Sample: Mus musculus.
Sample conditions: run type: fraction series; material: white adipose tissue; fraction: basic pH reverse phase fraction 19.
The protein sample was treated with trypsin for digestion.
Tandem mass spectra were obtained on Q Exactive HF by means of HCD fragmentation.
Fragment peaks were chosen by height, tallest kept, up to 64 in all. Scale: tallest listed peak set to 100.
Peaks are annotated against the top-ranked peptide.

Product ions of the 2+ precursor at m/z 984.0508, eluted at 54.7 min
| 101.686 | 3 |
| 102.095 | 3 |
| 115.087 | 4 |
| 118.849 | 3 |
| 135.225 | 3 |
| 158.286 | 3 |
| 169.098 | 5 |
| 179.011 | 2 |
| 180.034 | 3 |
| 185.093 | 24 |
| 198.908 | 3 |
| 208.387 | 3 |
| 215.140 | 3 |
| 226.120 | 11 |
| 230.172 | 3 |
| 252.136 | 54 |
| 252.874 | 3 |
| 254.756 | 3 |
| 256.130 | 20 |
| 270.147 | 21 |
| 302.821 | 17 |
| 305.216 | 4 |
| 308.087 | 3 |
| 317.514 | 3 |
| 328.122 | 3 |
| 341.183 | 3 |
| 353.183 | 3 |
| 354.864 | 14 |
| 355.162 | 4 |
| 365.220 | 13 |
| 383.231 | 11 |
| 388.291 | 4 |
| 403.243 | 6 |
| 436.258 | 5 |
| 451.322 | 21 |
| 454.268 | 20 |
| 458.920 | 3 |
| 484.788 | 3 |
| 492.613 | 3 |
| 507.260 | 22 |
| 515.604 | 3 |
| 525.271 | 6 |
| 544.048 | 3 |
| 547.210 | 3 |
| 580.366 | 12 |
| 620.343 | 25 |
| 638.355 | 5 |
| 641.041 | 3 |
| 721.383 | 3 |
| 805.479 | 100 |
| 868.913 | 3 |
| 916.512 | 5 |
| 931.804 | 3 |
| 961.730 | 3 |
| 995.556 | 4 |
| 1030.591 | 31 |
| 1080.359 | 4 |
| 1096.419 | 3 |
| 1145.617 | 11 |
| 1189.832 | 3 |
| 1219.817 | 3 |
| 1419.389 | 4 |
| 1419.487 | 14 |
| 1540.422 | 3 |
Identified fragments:
m/z 451.322: y1+
m/z 580.366: y2+
m/z 805.479: y4+
m/z 1030.591: y6+
m/z 1145.617: y7+
m/z 185.093: b2+
m/z 256.130: b3+
m/z 353.183: b4+
m/z 525.271: b6+
m/z 638.355: b7+
m/z 916.512: y5-NH3+
m/z 507.260: b6-H2O+
m/z 620.343: b7-H2O+
m/z 169.098: internal-AP
m/z 215.140: internal-TL
m/z 226.120: internal-PQ
m/z 252.136: internal-PAT-H2O
m/z 270.147: internal-PAT
m/z 341.183: internal-APAT
m/z 355.162: internal-PQE
m/z 383.231: internal-PATL
m/z 454.268: internal-PATLA
m/z 305.216: intact tag
Call: [Acetyl]-AAAPATLALDPQPQEK[TMTpro]
Confidence in the match: 0.99
Chemical formula: C81[13C]7H144N20[15N]2O28
Calculated monoisotopic mass: 1966.0696 Da
Mass error: +8.9 ppm
Bond coverage: 10 of 15
Protein match: Rab GTPase-binding effector protein 2 (Rabep2, Q91WG2)
Protein's organism: Mus musculus
Neutral mass: 1966.087 Da